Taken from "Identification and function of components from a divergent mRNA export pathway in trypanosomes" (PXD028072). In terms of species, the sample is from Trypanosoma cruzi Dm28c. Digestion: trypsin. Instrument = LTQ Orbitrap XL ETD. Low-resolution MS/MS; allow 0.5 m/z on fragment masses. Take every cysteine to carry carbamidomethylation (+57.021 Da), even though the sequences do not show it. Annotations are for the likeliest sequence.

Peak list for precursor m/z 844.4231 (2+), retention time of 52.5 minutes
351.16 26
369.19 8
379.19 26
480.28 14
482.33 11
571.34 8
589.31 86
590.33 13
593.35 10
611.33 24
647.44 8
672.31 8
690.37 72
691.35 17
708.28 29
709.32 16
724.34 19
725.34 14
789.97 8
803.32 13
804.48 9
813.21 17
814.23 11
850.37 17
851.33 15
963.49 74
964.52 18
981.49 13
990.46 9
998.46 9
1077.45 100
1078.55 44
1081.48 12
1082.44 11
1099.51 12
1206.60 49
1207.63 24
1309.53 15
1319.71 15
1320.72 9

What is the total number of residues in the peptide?
Peptide length = 14 residues.

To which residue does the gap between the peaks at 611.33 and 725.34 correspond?
The residue mass of asparagine (N) is 114.04, which matches the gap of 114.01.

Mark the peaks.
379.19 is y3 +MTK; 589.31 is y5 +PI; 690.37 is y6 +T; 850.37 is y7 +C; 963.49 is y8 +L; 1077.45 is y9 +N; 1206.60 is y10 +E; 1319.71 is y11 +L; 369.19 is b3 +[Gln->pyro-Glu]-QKE; 611.33 is b5 +LE; 725.34 is b6 +N; 998.46 is b8 +LC; 1099.51 is b9 +T; 1309.53 is b11 +PI; 571.34 is y5-H2O; 672.31 is y6-H2O; 351.16 is b3-H2O; 593.35 is b5-H2O; 708.28 is b6-NH3; 981.49 is b8-NH3; 1081.48 is b9-H2O; 482.33 is b4 or y8^2; 590.33 is y5 iso1; 691.35 is y6 iso1; 709.32 is b6-NH3 iso1; 964.52 is y8 iso1; 1078.55 is y9 iso1; 1207.63 is y10 iso1; 1320.72 is y11 iso1

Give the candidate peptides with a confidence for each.
[Gln->pyro-Glu]-QKELENLCTPIMTK
Confidence: 99%
Alternative assignments: none

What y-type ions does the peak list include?
y3, y5, y6, y7, y8, y9, y10 and y11.

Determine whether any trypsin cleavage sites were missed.
The sequence shows 1: after K2.